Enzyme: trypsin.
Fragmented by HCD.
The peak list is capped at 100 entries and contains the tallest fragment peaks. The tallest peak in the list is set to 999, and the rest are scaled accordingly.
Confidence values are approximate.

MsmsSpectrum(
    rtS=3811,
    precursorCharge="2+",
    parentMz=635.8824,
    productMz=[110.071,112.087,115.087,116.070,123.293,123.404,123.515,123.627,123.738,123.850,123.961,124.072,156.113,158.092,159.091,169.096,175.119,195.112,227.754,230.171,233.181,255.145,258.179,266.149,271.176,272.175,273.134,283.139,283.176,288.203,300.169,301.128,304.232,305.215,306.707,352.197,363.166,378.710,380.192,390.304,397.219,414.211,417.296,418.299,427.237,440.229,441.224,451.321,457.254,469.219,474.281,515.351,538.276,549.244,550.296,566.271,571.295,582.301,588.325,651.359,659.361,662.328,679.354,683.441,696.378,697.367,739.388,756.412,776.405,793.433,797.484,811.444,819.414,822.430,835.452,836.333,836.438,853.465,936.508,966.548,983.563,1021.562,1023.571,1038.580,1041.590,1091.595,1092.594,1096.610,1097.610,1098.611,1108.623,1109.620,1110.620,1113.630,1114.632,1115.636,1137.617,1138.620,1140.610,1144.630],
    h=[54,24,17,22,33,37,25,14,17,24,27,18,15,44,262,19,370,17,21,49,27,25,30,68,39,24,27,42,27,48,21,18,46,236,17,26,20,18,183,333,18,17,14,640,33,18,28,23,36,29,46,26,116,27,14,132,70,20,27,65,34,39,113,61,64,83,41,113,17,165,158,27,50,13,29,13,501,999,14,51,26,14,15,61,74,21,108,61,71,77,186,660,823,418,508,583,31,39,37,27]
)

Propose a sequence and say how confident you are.
[TMTpro]-LPPANWLR [0.99]

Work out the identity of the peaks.
853.465 y7 | 418.299 b1 | 836.438 y7-NH3 | 175.119 y1 | 390.304 a1 | 159.091 imm. W | 305.215 intact tag | 380.192 int(PPAN) | 797.484 b5 | 566.271 int(PPANW) | 679.354 int(PPANWL) | 756.412 y6 | 571.295 y4-NH3 | 266.149 int(PPA) | 683.441 b4 | 288.203 y2 | 474.281 y3 | 158.092 y1-NH3 | 283.139 int(PAN) | 739.388 y6-NH3 | 271.176 y2-NH3 | 457.254 y3-NH3 | 659.361 y5 | 427.237 y7(2+) | 469.219 int(PANW) | 588.325 y4 | 983.563 b6 | 515.351 b2 | 112.087 imm. R-NH3 | 582.301 int(PANWL) | 378.710 y6(2+) | 414.211 int(NWL)